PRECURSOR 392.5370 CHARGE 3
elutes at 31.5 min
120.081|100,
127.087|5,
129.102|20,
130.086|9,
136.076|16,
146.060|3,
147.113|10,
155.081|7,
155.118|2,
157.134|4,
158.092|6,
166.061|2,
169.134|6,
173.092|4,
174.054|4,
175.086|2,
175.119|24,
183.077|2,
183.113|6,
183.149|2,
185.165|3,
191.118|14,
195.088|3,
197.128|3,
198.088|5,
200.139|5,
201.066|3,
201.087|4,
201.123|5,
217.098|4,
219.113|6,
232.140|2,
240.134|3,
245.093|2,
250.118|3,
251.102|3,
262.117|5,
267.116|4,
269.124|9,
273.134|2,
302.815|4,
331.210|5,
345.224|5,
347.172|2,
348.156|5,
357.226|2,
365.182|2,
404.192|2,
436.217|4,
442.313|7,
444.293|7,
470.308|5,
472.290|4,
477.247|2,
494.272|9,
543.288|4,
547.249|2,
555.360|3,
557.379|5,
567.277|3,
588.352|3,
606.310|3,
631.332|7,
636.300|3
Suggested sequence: [Delta:H(2)C(2)]-AGNYIHYGVR - 0.85
Modifications: an acetaldehyde adduct on the N-terminus
Backbone bonds with an ion: 6 of 9
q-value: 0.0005
Protein: Transketolase (tktA, B4EUH6)
Location: 401-410
Fragment matches: 175.119 y1 +R, 331.210 y3 +GV, 494.272 y4 +Y, 631.332 y5 +H, 155.081 b2 +[Delta:H(2)C(2)]-AG, 269.124 b3 +N, 158.092 y1-NH3, 477.247 y4-NH3, 127.087 a2, 136.076 Imm-Y

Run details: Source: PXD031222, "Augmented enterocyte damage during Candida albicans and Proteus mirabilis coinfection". Organisms in this study: Candida albicans and Proteus mirabilis HI4320. Recorded for this sample: strain: HI4320; medium: KBM cell culture medium; treatment: none (unconditioned medium); time: 5 h. Cleavage enzyme: trypsin. The data come from Q Exactive HF.